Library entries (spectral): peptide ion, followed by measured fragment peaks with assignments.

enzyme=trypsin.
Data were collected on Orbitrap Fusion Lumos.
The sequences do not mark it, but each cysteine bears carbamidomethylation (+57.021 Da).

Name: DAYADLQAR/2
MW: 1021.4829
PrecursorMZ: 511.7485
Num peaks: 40
129.102 67
136.076 98 Y immonium
147.113 45
159.076 27 a2
175.119 56 y1
183.113 22
187.108 36
191.118 26
197.128 37
200.139 84
201.123 25
207.113 24
259.165 23
328.129 23
447.234 96
466.838 37
487.294 47 y4
501.752 27
517.304 23
523.294 27
545.338 30
602.322 54 y5
634.311 23
635.321 43
673.367 92 y6
674.399 61
700.362 21
760.390 22
778.391 23
779.362 24
784.449 42
792.375 21
793.387 71
794.373 44
802.456 25
818.415 22 y7-H2O
836.417 44 y7
885.514 26
1004.484 24
1219.566 100
Confidence: 99%

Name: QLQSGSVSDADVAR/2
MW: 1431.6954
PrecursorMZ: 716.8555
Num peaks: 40
129.062 3
175.119 19 y1
196.145 20
197.128 25
198.087 3 int. QS-H2O
214.155 28 a2
216.098 4 int. QS
224.139 17 b2-H2O
225.123 11 b2-NH3
229.128 5 y2-NH3
242.150 15 b2
246.156 6 y2
325.115 4
345.225 32 y3
352.199 8 b3-H2O
353.183 18 b3-NH3
357.176 7 int. ADVA
370.208 6 b3
422.205 4
440.213 3 b4-NH3
460.253 4 y4
471.265 5
531.289 43 y5
601.386 17
646.316 14 y6
699.367 6
733.349 56 y7
832.416 26 y8
919.448 26 y9
957.444 6
976.468 54 y10
1045.486 12 y11-H2O
1063.499 100 y11
1070.476 3 b11-H2O
1156.521 5
1173.545 22 y12-H2O
1174.533 32 y12-NH3
1191.559 49 y12
1304.650 4 y13
1414.692 28
Confidence: 99%

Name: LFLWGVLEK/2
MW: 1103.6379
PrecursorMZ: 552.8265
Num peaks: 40
110.070 7
120.080 60 F immonium
129.102 12 y1-H2O
130.086 5 y1-NH3
136.076 14
147.113 14 y1
159.092 10 W immonium
175.119 12
187.144 6
201.124 10
226.119 7
233.165 100 a2
240.134 6
243.134 5 int. LE
244.108 6 int. WG
258.144 8 y2-H2O
261.160 53 b2
270.181 6 int. GVL
272.174 6 int. LW-CO
276.155 11 y2
281.198 5
300.172 8 int. LW
310.175 6
343.176 13 int. WGV
357.191 13 int. LWG
389.239 25 y3
399.227 5 int. GVLE
428.268 9
456.261 7 int. LWGV
460.774 5
488.305 5 y4
545.330 54 y5
569.346 6
585.301 6
603.330 7
698.384 5
731.409 88 y6
812.961 5
844.492 95 y7
991.560 26 y8
Confidence: 99%

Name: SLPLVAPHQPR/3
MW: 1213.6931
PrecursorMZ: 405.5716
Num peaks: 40
120.080 69
129.102 54
130.086 17
136.076 96
147.112 25
158.092 14 y1-NH3
173.128 64 a2
175.119 100 y1
183.113 13 b2-H2O
183.149 19
185.165 24
201.123 24 b2
211.144 22
231.122 14
247.107 20
272.172 14 y2
274.187 18
285.134 14
288.203 43
294.144 20
317.176 23
322.187 13
335.150 43
375.234 62
388.197 40
446.272 61
457.182 21
515.278 15
518.302 23
533.287 13
597.249 35
634.336 80 y5
656.308 48
698.339 17
705.372 25 y6
710.334 16
772.387 18
804.441 25 y7
1076.552 38
1213.631 69
Confidence: 99%

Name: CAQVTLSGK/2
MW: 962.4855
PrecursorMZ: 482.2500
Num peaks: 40
101.068 13
104.053 31
110.071 17
129.102 54 y1-H2O
130.086 16 y1-NH3
133.043 19 a1
136.075 15
141.066 12
143.117 12
147.112 28 y1
149.074 19
165.077 15
175.119 23
193.071 14
204.079 43 a2
204.134 19 y2
232.075 18 b2
243.079 12
260.106 28
261.155 24
291.166 35 y3
301.128 13
360.133 15 b3
376.182 18
404.251 13 y4
504.240 14
505.296 35 y5
509.281 13
591.271 50
604.363 27 y6
650.309 65
704.355 59
715.397 28 y7-NH3
732.421 23 y7
803.461 14 y8
815.386 18
885.394 31
902.420 100
944.433 28
963.439 79
Confidence: 99%